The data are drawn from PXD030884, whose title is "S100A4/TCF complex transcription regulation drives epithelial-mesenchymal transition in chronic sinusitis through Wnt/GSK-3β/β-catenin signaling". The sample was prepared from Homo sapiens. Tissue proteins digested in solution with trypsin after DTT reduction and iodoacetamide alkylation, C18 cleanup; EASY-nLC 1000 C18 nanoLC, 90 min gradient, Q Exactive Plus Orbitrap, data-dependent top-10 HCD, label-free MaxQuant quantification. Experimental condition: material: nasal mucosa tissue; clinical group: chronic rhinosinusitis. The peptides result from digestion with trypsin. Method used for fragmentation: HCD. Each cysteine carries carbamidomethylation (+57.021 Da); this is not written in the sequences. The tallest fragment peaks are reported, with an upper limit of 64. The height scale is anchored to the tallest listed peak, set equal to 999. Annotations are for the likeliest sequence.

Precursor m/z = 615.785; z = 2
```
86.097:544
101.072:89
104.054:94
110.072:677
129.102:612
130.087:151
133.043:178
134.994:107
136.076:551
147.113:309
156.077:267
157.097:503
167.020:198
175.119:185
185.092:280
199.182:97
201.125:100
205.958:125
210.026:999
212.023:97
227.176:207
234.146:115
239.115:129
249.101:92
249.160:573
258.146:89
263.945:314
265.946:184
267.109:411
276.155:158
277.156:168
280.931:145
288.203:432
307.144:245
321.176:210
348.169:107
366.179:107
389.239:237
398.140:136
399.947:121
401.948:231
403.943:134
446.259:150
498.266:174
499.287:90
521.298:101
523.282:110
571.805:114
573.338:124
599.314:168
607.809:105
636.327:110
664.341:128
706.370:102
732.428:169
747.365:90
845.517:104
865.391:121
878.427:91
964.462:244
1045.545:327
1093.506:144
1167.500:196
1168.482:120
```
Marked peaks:
- 147.11: y1+
- 307.14: y2+
- 865.39: y7+
- 964.46: y8+
- 1093.51: y9+
- 267.11: b2+
- 366.18: b3+
- 664.34: b6+
- 129.10: y1-H2O+
- 130.09: y1-NH3+
- 249.10: b2-H2O+
- 348.17: b3-H2O+
- 239.12: a2+
- 86.10: L/I immonium
- 104.05: M immonium
- 110.07: H immonium
- 133.04: C(cam) immonium
Best match: HEVLNAMECK
Confidence: almost certain
Not ruled out: none
PTMs: only the fixed ones
Protein: von Willebrand factor (VWF, P04275)
Location: 2796-2805
Precursor neutral mass: 1229.555 Da
Peptide ends: one end was not made by the enzyme